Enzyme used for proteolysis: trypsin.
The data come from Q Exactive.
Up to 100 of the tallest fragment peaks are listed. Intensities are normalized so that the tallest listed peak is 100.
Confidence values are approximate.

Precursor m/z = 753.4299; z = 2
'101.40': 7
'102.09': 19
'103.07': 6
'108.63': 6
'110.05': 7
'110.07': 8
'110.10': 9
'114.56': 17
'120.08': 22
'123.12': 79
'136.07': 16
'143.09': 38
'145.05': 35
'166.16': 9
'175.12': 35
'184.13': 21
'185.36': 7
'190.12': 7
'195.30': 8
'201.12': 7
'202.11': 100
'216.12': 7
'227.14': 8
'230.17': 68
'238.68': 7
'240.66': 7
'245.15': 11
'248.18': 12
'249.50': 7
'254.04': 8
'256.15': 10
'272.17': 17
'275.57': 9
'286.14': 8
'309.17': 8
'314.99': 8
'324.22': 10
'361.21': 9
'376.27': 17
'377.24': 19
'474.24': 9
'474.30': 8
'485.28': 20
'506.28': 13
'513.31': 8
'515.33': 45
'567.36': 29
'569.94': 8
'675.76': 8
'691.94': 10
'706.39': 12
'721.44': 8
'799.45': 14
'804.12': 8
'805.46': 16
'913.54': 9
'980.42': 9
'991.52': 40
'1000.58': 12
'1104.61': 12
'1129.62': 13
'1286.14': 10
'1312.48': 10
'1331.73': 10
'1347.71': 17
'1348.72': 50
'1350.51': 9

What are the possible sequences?
[TMT6plex]-FESLVADLINR
Confidence: secure

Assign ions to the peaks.
m/z 120.08: immonium F
m/z 175.12: y1
m/z 230.17: intact tag
m/z 286.14: internal VAD
m/z 377.24: b1
m/z 506.28: b2
m/z 515.33: y4
m/z 706.39: b4
m/z 805.46: b5
m/z 913.54: y8
m/z 991.52: b7
m/z 1000.58: y9
m/z 1104.61: b8
m/z 1129.62: y10
m/z 1331.73: b10

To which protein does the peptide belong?
Stress-70 protein, mitochondrial (NEMVEDRAFT_v1g86017, A7RLN7), residues 310 to 320.